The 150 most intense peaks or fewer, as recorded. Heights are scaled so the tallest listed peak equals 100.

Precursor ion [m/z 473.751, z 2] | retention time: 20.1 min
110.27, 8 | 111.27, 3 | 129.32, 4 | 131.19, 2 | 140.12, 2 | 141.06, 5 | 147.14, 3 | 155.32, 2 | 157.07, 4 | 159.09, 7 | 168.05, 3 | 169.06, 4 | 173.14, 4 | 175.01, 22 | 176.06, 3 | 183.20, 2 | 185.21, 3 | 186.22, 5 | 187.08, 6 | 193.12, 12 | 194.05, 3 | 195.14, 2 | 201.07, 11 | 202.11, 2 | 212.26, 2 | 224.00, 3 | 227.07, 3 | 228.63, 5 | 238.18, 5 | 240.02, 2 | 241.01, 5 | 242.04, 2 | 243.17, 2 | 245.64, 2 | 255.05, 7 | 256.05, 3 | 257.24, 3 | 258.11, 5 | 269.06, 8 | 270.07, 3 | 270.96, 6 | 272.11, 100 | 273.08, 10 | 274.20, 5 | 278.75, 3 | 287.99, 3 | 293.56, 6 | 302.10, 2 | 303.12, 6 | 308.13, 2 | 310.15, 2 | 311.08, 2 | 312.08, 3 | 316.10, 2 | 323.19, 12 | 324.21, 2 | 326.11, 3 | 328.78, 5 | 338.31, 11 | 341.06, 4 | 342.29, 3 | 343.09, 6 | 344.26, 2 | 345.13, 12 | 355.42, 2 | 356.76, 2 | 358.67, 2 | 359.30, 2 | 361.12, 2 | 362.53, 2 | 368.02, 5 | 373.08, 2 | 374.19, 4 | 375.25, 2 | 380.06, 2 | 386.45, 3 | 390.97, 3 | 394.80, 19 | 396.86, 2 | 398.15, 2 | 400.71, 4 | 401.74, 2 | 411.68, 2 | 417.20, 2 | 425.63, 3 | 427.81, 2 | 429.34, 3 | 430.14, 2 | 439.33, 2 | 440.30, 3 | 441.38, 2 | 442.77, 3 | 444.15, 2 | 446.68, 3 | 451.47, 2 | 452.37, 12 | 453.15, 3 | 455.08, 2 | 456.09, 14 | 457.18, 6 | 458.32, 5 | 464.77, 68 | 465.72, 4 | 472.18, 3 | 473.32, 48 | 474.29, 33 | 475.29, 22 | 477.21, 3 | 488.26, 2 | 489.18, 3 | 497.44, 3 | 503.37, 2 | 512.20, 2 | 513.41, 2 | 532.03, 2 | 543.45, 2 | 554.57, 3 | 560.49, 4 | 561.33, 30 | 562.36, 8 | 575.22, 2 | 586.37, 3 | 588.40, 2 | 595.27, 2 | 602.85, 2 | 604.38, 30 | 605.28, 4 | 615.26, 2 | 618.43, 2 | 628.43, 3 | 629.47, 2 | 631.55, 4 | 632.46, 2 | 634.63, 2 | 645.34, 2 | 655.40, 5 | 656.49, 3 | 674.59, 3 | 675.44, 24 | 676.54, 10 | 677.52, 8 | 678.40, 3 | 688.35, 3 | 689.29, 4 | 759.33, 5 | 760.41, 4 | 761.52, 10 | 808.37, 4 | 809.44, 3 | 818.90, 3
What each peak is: {"175.01": "y_1", "345.13": "y_3", "561.33": "y_5", "761.52": "y_7", "168.05": "b_2-H2O", "169.06": "b_2-NH3", "456.09": "b_5-NH3 or y_4-H2O", "464.77": "p-H2O++", "562.36": "y_5 13C"}
Peptide call: QGSLSEAVR [firm]
PTMs: none
Molecular formula: C38H67N13O15
Matched intensity: 19%
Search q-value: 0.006
Precursor neutral mass: 945.487 Da
Residues the ladder does not order: Q1-G2, S3-L4, S5-E6, A7-V8

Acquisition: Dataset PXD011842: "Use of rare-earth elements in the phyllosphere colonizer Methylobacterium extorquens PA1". Material from Methylorubrum extorquens PA1 was analysed. The sample: strain: PA1; material: bacterial cells. Cleaved with trypsin. Fragment spectra were generated by HCD and measured on Orbitrap Fusion. Fragment m/z values are accurate only to about 0.5.